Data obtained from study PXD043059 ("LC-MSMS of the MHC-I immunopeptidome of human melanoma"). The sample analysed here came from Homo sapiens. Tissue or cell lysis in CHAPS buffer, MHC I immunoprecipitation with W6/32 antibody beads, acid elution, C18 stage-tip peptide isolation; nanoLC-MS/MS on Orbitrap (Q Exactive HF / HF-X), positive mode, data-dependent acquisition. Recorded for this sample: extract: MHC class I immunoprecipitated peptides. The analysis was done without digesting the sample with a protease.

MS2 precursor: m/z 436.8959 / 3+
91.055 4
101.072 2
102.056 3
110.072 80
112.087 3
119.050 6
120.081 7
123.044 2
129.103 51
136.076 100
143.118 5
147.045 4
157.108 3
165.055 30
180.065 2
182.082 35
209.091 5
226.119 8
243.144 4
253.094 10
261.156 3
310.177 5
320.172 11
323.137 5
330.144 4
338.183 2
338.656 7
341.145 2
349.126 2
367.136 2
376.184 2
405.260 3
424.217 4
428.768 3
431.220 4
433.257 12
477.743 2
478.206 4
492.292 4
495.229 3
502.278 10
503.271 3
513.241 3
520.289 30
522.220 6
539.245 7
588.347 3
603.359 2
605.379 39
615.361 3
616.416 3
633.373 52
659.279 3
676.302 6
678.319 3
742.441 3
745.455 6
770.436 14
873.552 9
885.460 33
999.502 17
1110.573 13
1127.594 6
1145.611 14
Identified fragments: 182.082 y1 | 310.177 y2 | 424.217 y3 | 539.245 y4 | 676.302 y5 | 338.656 y5^2+ | 320.172 b2 | 433.257 b3 | 520.289 b4 | 633.373 b5 | 770.436 b6 | 885.460 b7 | 999.502 b8 | 1127.594 b9 | 522.220 y4-17 | 659.279 y5-17 | 330.144 y5-17^2+ | 502.278 b4-18 | 615.361 b5-18 | 1110.573 b9-17 | 405.260 a3 | 492.292 a4 | 605.379 a5 | 742.441 a6 | 431.220 precursor-17^3+ | 243.144 internal NK | 253.094 internal HD | 338.183 internal SLH | 367.136 internal HDN | 495.229 internal HDNK | 110.072 imm. H | 112.087 imm. R-17 | 136.076 imm. Y
Match: RYLSLHDNKY (prob. 0.99)
Modified residues: none
Chemical formula: C59H89N17O17
Theoretical neutral mass: 1307.6622 Da
Precursor error: +2.8 ppm
Bonds covered: 8 of 9
Species: Homo sapiens
Precursor neutral mass: 1307.666 Da
Residues whose order the peaks leave open: R1-Y2